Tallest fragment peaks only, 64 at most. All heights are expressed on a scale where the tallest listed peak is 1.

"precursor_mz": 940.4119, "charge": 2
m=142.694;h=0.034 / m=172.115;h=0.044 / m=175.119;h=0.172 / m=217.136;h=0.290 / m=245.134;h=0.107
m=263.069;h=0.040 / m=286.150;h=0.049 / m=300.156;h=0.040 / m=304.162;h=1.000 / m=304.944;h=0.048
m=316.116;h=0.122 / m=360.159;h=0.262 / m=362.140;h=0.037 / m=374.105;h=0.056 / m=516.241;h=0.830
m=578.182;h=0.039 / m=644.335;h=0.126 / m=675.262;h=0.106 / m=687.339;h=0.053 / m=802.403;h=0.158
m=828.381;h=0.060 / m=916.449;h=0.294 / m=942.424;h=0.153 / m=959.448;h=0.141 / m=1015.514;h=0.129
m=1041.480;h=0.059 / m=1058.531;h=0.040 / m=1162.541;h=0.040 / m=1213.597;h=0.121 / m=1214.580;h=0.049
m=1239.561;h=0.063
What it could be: no confident match

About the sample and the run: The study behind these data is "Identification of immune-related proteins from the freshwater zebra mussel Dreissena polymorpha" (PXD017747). The sample derives from Dreissena polymorpha. Peptides were produced with trypsin as the protease. The peptides were measured on Q Exactive HF.